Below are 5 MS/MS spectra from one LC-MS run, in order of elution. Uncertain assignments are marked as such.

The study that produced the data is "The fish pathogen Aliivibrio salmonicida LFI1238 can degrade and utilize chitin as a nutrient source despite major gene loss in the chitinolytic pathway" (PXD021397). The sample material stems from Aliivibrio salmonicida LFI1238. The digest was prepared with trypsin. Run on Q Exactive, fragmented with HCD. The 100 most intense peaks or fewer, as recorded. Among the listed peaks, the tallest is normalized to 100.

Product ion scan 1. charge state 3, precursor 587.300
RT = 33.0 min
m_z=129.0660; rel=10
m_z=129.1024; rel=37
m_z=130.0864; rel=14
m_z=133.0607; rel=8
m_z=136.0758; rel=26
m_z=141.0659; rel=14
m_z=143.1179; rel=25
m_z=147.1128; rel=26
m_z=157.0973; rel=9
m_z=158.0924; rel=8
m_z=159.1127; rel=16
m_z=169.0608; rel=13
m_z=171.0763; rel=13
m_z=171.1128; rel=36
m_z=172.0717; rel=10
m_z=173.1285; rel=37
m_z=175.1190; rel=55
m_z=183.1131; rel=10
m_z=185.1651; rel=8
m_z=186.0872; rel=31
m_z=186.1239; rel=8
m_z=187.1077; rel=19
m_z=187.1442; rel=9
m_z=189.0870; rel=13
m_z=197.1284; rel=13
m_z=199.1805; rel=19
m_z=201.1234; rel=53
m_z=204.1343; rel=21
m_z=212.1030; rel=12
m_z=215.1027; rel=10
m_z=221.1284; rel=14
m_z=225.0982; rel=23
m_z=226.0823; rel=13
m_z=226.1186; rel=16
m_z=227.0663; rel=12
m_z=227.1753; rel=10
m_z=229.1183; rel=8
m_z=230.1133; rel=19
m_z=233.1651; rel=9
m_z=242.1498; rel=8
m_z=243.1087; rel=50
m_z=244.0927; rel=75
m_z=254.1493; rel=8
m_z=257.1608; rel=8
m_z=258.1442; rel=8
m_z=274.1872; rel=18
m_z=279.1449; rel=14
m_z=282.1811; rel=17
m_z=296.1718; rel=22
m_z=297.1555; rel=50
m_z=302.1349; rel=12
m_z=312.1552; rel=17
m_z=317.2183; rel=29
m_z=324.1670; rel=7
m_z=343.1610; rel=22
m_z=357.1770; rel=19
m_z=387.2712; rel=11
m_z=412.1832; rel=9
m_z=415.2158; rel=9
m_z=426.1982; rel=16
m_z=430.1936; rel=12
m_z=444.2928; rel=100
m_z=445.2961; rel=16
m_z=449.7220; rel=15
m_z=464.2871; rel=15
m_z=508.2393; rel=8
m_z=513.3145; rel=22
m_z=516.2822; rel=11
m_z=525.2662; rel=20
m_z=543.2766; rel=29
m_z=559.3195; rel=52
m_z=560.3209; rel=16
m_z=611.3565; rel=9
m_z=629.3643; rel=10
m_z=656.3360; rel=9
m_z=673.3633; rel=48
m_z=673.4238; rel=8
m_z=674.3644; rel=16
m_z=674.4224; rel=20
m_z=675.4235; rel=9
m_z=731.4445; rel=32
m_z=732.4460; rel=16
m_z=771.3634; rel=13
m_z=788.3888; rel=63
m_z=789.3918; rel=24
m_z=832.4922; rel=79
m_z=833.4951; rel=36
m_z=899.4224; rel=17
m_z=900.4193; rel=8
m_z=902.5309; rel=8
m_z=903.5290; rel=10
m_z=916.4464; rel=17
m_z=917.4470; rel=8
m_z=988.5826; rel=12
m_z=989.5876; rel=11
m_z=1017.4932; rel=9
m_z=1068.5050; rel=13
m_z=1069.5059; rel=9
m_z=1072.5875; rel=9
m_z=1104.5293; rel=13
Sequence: LSVDQISTQDNN[+0.9840]GLVR, 99%
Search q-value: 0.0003
Protein: Lipoprotein (VSAL_I1297, B6EK32)
Precursor neutral mass: 1758.878 Da
Peak labels: 158.0924: y1-NH3, 173.1285: a2, 175.1190: y1, 183.1131: b2-H2O, 201.1234: b2, 257.1608: y2-NH3, 274.1872: y2, 282.1811: b3-H2O, 302.1349: int(SVD), 343.1610: int(VDQ), 357.1770: int(DQI), 387.2712: y3, 415.2158: b4, 430.1936: int(SVDQ), 444.2928: y4, 445.2961: y4 isotope, 449.7220: y8-H2O++, 525.2662: b5-H2O, 543.2766: b5, 559.3195: y5, 560.3209: y5 isotope, 656.3360: y6-NH3, 673.3633: y6, 674.3644: y6 isotope, 771.3634: y7-NH3, 788.3888: y7, 789.3918: y7 isotope, 899.4224: y8-NH3, 900.4193: y8-NH3 isotope, 916.4464: y8, 917.4470: y8 isotope, 1017.4932: y9, 1104.5293: y10

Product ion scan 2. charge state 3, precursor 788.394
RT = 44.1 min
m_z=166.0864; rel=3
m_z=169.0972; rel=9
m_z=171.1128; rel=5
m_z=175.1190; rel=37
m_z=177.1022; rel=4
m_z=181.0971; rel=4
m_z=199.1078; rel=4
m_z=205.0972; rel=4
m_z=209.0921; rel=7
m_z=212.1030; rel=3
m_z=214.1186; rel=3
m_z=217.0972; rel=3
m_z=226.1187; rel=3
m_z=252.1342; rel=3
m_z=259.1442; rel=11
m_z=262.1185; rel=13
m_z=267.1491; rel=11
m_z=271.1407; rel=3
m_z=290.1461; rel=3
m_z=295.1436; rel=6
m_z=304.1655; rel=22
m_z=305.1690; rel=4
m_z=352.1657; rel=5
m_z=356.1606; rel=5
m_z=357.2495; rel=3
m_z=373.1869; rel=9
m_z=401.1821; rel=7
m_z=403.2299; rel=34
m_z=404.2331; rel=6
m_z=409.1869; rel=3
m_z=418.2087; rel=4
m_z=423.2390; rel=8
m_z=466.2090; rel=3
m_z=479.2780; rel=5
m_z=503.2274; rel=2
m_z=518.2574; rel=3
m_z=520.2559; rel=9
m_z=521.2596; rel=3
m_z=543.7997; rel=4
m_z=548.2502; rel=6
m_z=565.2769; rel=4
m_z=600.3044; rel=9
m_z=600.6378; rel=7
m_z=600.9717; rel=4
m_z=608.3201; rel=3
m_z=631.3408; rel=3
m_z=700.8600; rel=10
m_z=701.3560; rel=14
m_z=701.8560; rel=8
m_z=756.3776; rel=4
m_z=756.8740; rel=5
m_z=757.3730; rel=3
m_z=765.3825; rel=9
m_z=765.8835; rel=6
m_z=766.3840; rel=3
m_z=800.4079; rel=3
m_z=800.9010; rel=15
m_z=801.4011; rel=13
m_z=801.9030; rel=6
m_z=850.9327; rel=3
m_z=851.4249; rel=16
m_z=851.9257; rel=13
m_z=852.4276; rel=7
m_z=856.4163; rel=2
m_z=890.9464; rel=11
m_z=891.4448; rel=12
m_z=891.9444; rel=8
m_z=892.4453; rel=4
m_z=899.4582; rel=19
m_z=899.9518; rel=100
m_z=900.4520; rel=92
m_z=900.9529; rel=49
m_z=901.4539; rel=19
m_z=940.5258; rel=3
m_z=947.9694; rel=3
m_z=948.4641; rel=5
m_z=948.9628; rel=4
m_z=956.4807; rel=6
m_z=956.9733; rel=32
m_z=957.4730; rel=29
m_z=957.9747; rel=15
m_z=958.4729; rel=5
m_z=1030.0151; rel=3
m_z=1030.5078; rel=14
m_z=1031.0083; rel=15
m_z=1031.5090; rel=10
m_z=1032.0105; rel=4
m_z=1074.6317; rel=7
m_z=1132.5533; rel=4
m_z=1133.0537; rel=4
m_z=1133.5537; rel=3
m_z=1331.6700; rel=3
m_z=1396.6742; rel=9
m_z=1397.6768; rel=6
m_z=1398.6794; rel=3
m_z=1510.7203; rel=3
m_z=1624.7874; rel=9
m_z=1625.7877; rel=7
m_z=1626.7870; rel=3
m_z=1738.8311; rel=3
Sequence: VGFFNPTAQGQ[+0.9840]EEGLRLDLDR, 80% / VGFFNPTAQ[+0.9840]GQEEGLRLDLDR, 15%
Protein: Small ribosomal subunit protein bS16 (rpsP, B6EGB9)
Precursor neutral mass: 2362.160 Da
Peak labels (best match): 171.1128: int(GL), 175.1190: y1, 177.1022: int(GF-CO), 181.0971: int(PT-H2O), 199.1078: int(PT), 205.0972: int(GF), 212.1030: int(NP), 262.1185: int(FN), 267.1491: int(FF-CO), 290.1461: y2, 295.1436: int(FF), 304.1655: b3, 305.1690: b3 isotope, 352.1657: int(GFF), 403.2299: y3, 404.2331: y3 isotope, 409.1869: int(FFN), 466.2090: int(GFFN), 479.2780: y8++, 518.2574: y4, 543.7997: y9++, 548.2502: b5-NH3, 565.2769: b5, 608.3201: y10++, 631.3408: y5, 701.3560: y12++, 701.8560: y12++ isotope, 756.3776: y13-H2O++, 756.8740: y13-NH3++, 757.3730: y13-NH3++ isotope, 765.3825: y13++, 765.8835: y13++ isotope, 766.3840: y13++ 2nd isotope, 800.9010: y14++, 801.4011: y14++ isotope, 801.9030: y14++ 2nd isotope, 851.4249: y15++, 851.9257: y15++ isotope, 852.4276: y15++ 2nd isotope, 890.9464: y16-H2O++, 891.4448: y16-H2O++ isotope, 891.9444: y16-H2O++ 2nd isotope, 892.4453: y16-H2O++ 3rd isotope, 899.9518: y16++, 900.4520: y16++ isotope, 900.9529: y16++ 2nd isotope, 901.4539: y16++ 3rd isotope, 940.5258: y8-NH3, 947.9694: y17-H2O++, 948.4641: y17-NH3++, 948.9628: y17-NH3++ isotope, 956.9733: y17++, 957.4730: y17++ isotope, 957.9747: y17++ 2nd isotope, 958.4729: y17++ 3rd isotope, 1030.5078: y18++, 1031.0083: y18++ isotope, 1031.5090: y18++ 2nd isotope, 1032.0105: y18++ 3rd isotope, 1132.5533: y20++, 1133.0537: y20++ isotope, 1133.5537: y20++ 2nd isotope

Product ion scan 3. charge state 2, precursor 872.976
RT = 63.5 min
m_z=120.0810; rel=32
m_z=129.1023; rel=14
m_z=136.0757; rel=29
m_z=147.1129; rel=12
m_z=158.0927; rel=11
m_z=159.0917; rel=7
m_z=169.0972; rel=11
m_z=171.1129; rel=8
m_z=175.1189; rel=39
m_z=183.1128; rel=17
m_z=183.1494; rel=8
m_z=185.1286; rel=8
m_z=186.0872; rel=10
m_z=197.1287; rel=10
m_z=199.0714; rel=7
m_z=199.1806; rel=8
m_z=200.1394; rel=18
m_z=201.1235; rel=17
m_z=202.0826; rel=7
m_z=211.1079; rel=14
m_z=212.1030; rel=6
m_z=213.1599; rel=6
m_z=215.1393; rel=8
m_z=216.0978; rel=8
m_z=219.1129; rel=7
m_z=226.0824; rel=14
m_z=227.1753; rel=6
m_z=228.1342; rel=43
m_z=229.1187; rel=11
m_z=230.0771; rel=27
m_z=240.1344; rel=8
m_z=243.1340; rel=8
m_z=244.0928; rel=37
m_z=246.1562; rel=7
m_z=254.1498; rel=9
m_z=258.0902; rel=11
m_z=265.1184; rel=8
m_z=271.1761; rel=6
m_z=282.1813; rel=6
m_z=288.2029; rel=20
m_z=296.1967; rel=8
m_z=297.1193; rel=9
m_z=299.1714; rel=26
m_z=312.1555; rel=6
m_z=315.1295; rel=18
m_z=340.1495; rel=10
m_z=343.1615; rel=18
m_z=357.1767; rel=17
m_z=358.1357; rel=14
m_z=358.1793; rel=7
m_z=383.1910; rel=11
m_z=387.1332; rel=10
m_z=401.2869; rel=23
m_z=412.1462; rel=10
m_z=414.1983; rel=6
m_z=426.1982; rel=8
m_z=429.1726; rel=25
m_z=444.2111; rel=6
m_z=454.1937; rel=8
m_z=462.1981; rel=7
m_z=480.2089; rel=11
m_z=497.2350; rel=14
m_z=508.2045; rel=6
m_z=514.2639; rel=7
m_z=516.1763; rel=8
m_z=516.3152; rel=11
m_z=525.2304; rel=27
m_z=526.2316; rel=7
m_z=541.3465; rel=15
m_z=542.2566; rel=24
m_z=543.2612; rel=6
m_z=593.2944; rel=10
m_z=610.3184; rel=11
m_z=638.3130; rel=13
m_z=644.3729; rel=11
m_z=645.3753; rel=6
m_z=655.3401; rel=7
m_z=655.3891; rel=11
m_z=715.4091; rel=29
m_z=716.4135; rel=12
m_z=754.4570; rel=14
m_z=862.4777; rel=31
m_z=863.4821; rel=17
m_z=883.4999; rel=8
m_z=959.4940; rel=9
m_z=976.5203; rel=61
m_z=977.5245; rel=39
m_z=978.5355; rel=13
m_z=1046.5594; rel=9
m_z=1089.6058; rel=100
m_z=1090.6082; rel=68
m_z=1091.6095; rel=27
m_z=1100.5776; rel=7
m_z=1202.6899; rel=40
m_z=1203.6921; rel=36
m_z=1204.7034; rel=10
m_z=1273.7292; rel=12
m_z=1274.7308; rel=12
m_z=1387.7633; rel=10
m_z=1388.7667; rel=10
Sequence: LNENAILNFAQDILR with an M+1 precursor, 99%
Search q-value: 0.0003
Protein: Major capsid protein (VSAL_I1028, B6EIR9)
Precursor neutral mass: 1743.937 Da (M+1 peak)
Peak labels: 120.0810: immonium F, 158.0927: y1-NH3, 175.1189: y1, 185.1286: int(AI), 186.0872: int(NA), 199.1806: int(IL-CO), 200.1394: a2, 201.1235: int(DI-CO), 211.1079: b2-NH3, 216.0978: int(NE-CO), 219.1129: int(FA), 226.0824: int(NE-H2O), 227.1753: int(IL), 228.1342: b2, 229.1187: int(DI), 244.0928: int(NE), 271.1761: y2-NH3, 288.2029: y2, 297.1193: int(ENA-H2O), 299.1714: int(NAI), 315.1295: int(ENA), 340.1495: b3-NH3, 357.1767: b3, 358.1357: int(NEN), 358.1793: b3 isotope, 401.2869: y3, 429.1726: int(NENA), 454.1937: b4-NH3, 462.1981: int(FAQD), 514.2639: a5, 516.3152: y4, 525.2304: b5-NH3, 526.2316: b5-NH3 isotope, 542.2566: b5, 543.2612: b5 isotope, 638.3130: b6-NH3, 644.3729: y5, 645.3753: y5 isotope, 655.3401: b6, 715.4091: y6, 716.4135: y6 isotope, 862.4777: y7, 863.4821: y7 isotope, 959.4940: y8-NH3, 976.5203: y8, 977.5245: y8 isotope, 978.5355: y8 2nd isotope, 1089.6058: y9, 1090.6082: y9 isotope, 1091.6095: y9 2nd isotope, 1100.5776: b10, 1202.6899: y10, 1203.6921: y10 isotope, 1204.7034: y10 2nd isotope, 1273.7292: y11, 1274.7308: y11 isotope, 1387.7633: y12, 1388.7667: y12 isotope

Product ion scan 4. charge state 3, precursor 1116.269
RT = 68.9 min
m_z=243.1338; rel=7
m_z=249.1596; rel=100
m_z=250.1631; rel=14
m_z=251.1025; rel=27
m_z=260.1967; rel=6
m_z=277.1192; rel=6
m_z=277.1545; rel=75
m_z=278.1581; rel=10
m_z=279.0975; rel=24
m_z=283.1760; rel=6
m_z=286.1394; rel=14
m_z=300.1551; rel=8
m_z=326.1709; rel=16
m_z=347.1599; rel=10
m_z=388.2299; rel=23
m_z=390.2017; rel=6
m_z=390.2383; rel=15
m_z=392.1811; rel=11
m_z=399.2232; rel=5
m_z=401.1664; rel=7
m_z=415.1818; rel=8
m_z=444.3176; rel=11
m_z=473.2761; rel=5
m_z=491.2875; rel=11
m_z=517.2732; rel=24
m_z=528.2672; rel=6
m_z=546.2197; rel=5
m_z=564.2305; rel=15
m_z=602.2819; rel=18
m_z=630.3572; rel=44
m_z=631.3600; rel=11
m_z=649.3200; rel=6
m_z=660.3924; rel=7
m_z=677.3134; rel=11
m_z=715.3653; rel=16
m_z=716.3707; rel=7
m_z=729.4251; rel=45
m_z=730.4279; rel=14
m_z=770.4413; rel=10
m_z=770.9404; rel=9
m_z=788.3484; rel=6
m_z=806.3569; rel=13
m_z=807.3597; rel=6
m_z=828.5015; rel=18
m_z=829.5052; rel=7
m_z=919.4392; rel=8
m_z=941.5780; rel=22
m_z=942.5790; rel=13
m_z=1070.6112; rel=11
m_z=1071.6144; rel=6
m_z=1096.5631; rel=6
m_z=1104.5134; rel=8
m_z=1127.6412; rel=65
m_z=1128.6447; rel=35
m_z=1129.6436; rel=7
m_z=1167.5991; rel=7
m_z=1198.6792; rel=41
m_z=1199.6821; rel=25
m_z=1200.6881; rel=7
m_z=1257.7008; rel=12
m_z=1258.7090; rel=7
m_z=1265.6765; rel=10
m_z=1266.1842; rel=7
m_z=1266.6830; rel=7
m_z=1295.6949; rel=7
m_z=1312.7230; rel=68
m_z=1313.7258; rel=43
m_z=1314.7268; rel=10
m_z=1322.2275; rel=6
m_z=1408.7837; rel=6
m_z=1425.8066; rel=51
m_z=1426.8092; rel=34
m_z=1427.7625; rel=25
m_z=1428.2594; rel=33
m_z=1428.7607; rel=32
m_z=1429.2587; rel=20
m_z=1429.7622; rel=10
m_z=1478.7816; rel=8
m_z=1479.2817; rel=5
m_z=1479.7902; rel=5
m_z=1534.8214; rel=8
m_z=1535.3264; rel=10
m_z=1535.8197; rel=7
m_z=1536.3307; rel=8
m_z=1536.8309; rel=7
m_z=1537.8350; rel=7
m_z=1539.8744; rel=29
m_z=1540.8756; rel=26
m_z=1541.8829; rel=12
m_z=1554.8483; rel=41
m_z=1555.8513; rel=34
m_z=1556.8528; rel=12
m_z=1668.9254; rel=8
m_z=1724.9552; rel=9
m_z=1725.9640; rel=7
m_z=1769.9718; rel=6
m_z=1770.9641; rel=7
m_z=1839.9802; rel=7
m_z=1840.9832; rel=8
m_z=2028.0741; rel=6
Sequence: YILTPDIFEIIEQTEPGKGGEIQITDALLK with an M+2 precursor, 99%
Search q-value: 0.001
Protein: UTP--glucose-1-phosphate uridylyltransferase (galU, B6EM52)
Precursor neutral mass: 3345.785 Da (M+2 peak)
Peak labels: 249.1596: a2, 250.1631: a2 isotope, 260.1967: y2, 277.1545: b2, 278.1581: b2 isotope, 283.1760: int(PGK), 300.1551: int(GEI), 326.1709: int(PDI), 390.2017: int(IFE), 390.2383: b3, 444.3176: y4, 473.2761: b4-H2O, 491.2875: b4, 602.2819: int(PDIFE), 660.3924: y6, 715.3653: int(PDIFEI), 716.3707: int(PDIFEI) isotope, 770.4413: y15++, 770.9404: y15++ isotope, 1257.7008: y12, 1258.7090: y12 isotope, 1312.7230: y24-H2O++, 1425.8066: y14-NH3, 1426.8092: y14-NH3 isotope, 1427.7625: y26++, 1428.2594: y26++ isotope, 1428.7607: y26++ 2nd isotope, 1429.2587: y26++ 3rd isotope, 1534.8214: y28++, 1535.3264: y28++ isotope, 1535.8197: y28++ 2nd isotope, 1536.3307: y28++ 3rd isotope, 1539.8744: y15, 1540.8756: y15 isotope, 1541.8829: y15 2nd isotope, 1668.9254: y16, 1769.9718: y17, 1770.9641: y17 isotope

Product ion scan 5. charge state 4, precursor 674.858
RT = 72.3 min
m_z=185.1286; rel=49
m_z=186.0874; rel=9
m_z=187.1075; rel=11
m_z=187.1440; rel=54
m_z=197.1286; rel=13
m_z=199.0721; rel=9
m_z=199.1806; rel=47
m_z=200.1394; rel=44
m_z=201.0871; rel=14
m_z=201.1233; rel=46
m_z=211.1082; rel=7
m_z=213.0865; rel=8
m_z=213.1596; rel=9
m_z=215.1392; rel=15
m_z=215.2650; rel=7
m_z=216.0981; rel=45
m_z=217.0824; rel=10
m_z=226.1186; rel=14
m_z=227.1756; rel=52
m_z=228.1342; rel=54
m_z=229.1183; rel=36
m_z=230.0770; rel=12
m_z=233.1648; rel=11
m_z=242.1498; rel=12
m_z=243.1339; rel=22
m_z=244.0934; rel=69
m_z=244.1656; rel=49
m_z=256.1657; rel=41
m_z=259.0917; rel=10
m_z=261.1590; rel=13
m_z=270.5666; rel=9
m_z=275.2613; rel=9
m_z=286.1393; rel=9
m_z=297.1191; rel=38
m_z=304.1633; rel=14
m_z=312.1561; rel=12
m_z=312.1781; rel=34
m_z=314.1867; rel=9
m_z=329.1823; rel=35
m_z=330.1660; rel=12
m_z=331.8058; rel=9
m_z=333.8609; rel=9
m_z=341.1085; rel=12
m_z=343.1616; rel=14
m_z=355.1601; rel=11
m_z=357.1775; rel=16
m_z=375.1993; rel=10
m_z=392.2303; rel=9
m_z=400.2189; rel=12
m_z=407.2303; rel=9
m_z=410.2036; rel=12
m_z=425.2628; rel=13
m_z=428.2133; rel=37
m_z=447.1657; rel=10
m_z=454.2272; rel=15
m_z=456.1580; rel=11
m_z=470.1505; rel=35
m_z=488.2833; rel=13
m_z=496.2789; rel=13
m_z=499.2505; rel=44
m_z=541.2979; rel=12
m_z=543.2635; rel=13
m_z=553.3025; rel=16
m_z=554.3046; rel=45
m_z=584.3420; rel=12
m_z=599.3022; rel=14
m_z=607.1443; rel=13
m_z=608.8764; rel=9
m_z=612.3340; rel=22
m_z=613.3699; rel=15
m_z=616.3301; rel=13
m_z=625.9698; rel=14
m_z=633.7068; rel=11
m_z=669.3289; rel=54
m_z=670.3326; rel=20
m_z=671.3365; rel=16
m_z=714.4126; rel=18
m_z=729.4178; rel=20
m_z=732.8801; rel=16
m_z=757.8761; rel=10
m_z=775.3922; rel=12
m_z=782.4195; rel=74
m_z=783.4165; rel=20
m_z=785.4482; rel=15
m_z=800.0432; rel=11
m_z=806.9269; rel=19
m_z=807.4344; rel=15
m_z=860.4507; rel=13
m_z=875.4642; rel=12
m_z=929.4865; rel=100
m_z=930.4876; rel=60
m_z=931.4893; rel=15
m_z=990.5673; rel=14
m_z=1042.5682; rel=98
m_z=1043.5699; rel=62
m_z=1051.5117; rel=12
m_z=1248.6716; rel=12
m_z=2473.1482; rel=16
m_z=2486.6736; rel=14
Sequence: AGDLAALLTNLEENDILFIDEIHR with an M+1 precursor, 85% / AGDLAALLTNLEEN[+0.9840]DILFIDEIHR, 10%
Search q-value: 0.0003
Protein: Holliday junction branch migration complex subunit RuvB (ruvB, B6EGJ4)
Precursor neutral mass: 2695.403 Da (M+1 peak)
Peak labels (best match): 216.0981: a3, 244.0934: b3, 256.1657: int(LAA), 286.1393: int(GDL), 312.1781: y2, 329.1823: a4, 343.1616: int(NDI), 357.1775: b4, 400.2189: a5, 410.2036: b5-H2O, 425.2628: y3, 428.2133: b5, 499.2505: b6, 554.3046: y4, 584.3420: a7, 612.3340: b7, 669.3289: y5, 670.3326: y5 isotope, 671.3365: y5 2nd isotope, 782.4195: y6, 783.4165: y6 isotope, 875.4642: y23+++, 929.4865: y7, 930.4876: y7 isotope, 931.4893: y7 2nd isotope, 1042.5682: y8, 1043.5699: y8 isotope